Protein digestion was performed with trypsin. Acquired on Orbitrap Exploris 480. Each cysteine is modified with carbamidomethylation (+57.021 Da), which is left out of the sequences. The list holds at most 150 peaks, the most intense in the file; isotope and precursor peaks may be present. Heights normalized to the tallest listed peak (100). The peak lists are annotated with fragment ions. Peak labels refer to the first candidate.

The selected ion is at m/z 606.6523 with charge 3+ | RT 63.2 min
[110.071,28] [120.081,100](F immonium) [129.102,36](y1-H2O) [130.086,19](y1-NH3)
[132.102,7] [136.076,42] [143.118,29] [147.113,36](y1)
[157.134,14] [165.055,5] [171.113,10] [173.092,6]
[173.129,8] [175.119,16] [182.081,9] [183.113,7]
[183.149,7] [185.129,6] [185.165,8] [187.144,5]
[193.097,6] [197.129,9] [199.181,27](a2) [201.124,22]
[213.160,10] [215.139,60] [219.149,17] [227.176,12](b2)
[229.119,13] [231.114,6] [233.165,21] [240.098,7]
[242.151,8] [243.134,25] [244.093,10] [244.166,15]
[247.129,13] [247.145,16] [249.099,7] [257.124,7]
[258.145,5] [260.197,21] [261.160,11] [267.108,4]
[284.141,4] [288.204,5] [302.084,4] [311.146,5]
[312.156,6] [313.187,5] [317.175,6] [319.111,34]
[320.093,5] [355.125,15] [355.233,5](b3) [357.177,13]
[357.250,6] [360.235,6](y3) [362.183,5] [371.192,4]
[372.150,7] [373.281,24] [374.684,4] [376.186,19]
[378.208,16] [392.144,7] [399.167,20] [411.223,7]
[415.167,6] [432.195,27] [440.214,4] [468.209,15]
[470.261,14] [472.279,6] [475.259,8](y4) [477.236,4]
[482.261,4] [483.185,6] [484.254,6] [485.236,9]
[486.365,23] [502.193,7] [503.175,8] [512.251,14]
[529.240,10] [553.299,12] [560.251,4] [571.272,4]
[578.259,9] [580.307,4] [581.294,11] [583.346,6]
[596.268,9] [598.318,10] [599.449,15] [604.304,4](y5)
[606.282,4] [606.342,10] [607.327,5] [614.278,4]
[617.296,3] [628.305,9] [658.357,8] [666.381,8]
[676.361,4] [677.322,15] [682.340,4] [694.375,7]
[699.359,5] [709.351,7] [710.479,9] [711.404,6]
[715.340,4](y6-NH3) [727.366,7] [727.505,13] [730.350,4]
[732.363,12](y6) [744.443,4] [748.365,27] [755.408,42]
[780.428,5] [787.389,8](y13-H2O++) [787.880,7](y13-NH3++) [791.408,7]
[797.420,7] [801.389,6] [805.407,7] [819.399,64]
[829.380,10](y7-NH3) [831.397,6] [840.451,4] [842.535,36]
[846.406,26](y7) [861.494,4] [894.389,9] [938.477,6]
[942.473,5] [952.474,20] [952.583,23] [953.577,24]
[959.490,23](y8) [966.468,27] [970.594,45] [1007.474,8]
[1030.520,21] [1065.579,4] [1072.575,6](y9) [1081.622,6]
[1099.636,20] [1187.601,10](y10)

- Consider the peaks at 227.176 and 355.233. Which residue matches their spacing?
  The gap equals 128.057 and corresponds to glutamine (Q), which has a residue mass of 128.059.

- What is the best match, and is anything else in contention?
  IIQFEDILNQEDGRK
Probability correct: 99%
Alternative assignments: none found
Looks chimeric with: LEQDQLLLLK [z=2] - 243.134 b2, 260.197 y2, 371.192 b3, 373.281 y3, 486.365 y4, 599.449 y5, 614.278 b5, 727.366 b6, 727.505 y6, 840.451 b7, 842.535 y7, 970.594 y8, 1099.636 y9